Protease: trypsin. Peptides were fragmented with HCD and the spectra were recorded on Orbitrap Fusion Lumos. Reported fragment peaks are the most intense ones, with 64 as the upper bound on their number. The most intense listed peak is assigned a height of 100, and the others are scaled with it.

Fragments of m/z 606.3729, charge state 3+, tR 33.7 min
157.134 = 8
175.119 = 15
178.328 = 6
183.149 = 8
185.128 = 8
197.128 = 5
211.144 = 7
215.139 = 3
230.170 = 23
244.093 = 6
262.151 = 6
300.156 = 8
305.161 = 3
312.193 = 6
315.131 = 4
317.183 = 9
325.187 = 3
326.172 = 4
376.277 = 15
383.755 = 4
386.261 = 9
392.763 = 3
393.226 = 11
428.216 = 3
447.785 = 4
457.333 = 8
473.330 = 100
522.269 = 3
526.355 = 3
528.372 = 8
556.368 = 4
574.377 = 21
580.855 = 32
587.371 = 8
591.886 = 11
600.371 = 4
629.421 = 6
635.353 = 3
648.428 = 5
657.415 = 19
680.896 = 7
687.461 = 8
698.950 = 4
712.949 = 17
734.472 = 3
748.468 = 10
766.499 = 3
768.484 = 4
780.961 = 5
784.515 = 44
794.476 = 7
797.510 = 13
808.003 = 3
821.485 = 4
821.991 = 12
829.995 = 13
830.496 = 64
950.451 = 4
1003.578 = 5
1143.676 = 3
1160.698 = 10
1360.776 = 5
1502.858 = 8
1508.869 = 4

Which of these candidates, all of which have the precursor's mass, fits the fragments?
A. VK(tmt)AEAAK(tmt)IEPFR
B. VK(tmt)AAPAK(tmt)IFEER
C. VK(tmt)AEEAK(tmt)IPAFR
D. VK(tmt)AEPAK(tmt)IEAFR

Result: D, VK(tmt)AEPAK(tmt)IEAFR. Matched b and y fragment ions: 10 for A, 6 for B, 12 for C and 15 for D.

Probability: 0.99
Explained peaks: 175.119 is y1; 393.226 is y3; 522.269 is y4; 635.353 is y5; 1160.698 is y8; 580.855 is y8++; 1360.776 is y10; 680.896 is y10++; 457.333 is b2; 528.372 is b3; 657.415 is b4; 591.886 is b7++; 648.428 is b8++; 712.949 is b9++; 748.468 is b10++; 305.161 is y2-NH3; 1143.676 is y8-NH3; 629.421 is a4; 600.371 is precursor-H2O+++; 526.355 is internal-PAK(tmt); 768.484 is internal-PAK(tmt)IE; 230.170 is cleaved tag